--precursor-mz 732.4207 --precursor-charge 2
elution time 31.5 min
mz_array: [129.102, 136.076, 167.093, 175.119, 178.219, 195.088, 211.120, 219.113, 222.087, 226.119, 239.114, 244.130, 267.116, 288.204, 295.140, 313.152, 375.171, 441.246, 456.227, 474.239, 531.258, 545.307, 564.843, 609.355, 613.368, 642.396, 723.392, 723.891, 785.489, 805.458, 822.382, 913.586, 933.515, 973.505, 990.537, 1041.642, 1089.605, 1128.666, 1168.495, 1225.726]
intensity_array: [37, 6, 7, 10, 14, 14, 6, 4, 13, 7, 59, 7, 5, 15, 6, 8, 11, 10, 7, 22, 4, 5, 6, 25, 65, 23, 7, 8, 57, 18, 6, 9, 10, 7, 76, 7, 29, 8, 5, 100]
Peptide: THPSQKPLSITVR (0.99)
PTMs: none
Chemical formula: C64H110N20O19
Precursor error: +0.8 ppm
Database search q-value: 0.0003
Neutral mass: 1462.827 Da
Order not shown by the fragments: T1-H2, P7-I10, T11-V12
Fragment ions: y1+ 175.119 | a2+ 211.120 | b2+ 239.114 | int(PSQ-H2O) 295.140 | int(PSQ) 313.152 | int(PSQK) 441.246 | b10++ 545.307 | y10++ 564.843 | y11++ 613.368 | y7+ 785.489 | y8+ 913.586 | y9+ 1041.642 | b10+ 1089.605 | y10+ 1128.666 | y11+ 1225.726

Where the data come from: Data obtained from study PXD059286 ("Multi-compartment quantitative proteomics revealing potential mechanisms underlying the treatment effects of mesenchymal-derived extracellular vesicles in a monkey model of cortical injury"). Species sampled: Macaca mulatta. Sample details: material: depleted plasma; health: cortical injury of primary motor cortex; time: 14 days after injury (before second infusion). The protein sample was treated with trypsin for digestion. Instrument: Orbitrap Fusion Lumos, HCD.